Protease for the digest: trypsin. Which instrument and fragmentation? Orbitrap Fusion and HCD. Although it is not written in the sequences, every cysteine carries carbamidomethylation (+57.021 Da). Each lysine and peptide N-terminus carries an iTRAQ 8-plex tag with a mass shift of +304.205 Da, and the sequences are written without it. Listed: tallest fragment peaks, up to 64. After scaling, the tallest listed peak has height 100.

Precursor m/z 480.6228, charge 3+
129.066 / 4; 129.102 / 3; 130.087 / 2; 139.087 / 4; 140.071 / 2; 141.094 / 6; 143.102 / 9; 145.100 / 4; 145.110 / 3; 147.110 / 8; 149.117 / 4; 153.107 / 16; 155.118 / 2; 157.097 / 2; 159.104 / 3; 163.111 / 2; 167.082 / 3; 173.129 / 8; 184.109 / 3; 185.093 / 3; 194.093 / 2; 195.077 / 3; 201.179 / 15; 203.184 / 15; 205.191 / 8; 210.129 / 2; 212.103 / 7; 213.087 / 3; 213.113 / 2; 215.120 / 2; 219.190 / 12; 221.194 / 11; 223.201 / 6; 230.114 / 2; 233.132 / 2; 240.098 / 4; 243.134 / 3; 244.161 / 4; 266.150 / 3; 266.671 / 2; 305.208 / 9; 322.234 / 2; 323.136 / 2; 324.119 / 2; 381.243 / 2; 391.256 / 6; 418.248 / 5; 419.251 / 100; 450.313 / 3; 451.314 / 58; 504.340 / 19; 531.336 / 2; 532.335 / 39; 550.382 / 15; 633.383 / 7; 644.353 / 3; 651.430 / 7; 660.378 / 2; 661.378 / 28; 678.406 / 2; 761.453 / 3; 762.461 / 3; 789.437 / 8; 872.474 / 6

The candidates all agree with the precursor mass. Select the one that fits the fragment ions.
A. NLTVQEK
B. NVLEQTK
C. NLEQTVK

C, peptide NLEQTVK.

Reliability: near certain
Annotation: 451.31 is y1; 550.38 is y2; 651.43 is y3; 419.25 is b1; 532.34 is b2; 661.38 is b3; 789.44 is b4; 762.46 is y4-NH3; 381.24 is y4-H2O^2; 644.35 is b3-NH3; 872.47 is b5-H2O; 391.26 is a1; 504.34 is a2; 633.38 is a3; 212.10 is internal QT-H2O; 230.11 is internal QT; 243.13 is internal LE; 305.21 is whole tag